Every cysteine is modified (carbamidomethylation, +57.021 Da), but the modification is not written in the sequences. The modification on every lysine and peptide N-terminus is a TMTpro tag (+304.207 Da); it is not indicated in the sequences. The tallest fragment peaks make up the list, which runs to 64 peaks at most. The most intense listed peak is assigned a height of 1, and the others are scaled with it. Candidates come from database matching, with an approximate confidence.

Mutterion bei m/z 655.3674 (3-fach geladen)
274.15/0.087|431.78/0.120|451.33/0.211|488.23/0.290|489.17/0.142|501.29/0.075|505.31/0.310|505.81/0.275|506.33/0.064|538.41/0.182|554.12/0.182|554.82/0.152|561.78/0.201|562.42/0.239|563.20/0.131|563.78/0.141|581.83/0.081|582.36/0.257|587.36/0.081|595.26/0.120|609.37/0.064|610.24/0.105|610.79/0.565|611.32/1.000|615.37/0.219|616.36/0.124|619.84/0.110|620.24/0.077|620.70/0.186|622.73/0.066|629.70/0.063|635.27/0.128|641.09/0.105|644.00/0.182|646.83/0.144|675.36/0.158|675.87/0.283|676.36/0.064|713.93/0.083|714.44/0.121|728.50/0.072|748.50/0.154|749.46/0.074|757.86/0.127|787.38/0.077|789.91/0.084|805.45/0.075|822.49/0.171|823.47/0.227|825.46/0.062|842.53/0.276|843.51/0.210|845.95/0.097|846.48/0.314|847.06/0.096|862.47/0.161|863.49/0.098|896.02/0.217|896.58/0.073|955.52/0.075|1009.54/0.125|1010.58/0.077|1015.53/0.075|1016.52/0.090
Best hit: DSGAIGGFININNIVR, 90%
PTMs: only the fixed ones
Calculated monoisotopic mass: 1963.0812 Da
Precursor error: -0.4 ppm
Share of listed intensity explained: 25%
Bonds covered: 10 of 15
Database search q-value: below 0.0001
From protein: Ribosomal-protein-S5p-alanine acetyltransferase (KY5_6831, A0A291QJE9)
Location: 73-88
Residues whose order the peaks leave open: D1-A4, N13-I14, V15-R16
Ions assigned:
| m/z | ion |
|---|---|
| 274.15 | y(2) |
| 501.29 | y(4) |
| 615.37 | y(5) |
| 728.50 | y(6) |
| 842.53 | y(7) |
| 955.52 | y(8) |
| 635.27 | b(4) |
| 748.50 | b(5) |
| 805.45 | b(6) |
| 862.47 | b(7) |
| 1009.54 | b(8) |
| 505.31 | b(8)++ |
| 561.78 | b(9)++ |
| 675.36 | b(11)++ |
| 845.95 | b(14)++ |
| 825.46 | y(7)-NH3 |
| 787.38 | b(6)-H2O |
| 749.46 | b(5) isotope |
| 863.49 | b(7) isotope |
| 1010.58 | b(8) isotope |

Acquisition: The biological material was derived from Streptomyces formicae. The sample: material: whole-cell biomass; medium: SFM agar; time: 5 days growth. Protease used: trypsin. The spectra come from Orbitrap Eclipse, and fragmentation was by CID. Fragment masses are of low resolution, good to about 0.5 m/z.